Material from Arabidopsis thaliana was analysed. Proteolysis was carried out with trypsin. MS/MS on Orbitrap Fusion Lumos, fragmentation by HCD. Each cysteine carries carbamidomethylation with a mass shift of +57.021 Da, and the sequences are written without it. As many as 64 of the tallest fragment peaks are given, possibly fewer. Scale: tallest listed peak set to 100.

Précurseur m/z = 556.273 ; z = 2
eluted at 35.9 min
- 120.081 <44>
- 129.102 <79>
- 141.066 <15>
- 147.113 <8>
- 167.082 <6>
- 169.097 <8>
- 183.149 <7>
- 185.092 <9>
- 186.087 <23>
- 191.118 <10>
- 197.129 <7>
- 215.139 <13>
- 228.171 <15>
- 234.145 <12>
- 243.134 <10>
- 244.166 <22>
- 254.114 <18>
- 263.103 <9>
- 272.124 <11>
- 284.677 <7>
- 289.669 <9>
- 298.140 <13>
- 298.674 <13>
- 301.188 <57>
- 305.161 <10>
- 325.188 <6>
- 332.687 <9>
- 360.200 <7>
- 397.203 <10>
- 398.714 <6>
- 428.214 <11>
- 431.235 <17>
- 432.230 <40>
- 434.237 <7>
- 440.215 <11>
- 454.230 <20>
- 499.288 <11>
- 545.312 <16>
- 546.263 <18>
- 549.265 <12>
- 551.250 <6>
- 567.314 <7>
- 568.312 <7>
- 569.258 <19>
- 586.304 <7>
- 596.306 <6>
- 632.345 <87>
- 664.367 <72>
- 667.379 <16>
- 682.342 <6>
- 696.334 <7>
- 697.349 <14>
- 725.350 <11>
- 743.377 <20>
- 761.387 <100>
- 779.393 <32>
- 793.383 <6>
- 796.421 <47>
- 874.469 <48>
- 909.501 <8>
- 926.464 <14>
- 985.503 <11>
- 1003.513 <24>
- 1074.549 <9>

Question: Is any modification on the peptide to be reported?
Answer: No modification to report.

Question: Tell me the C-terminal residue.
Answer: K = lysine.

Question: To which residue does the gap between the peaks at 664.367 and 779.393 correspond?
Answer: Here the gap is 115.026, a match for aspartate (D) with its residue mass of 115.027.

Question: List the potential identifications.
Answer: GGAFDPLGYSK
Assignment confidence: high, 99%
Lower-ranked matches: none

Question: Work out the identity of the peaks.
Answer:
- immonium F, 120.081
- y1-H2O+, 129.102
- y1+, 147.113
- b3+, 186.087
- y2+, 234.145
- y6++, 332.687
- y4+, 454.230
- y5+, 567.314
- y6+, 664.367
- y7-H2O+, 761.387
- y7+, 779.393
- y8+, 926.464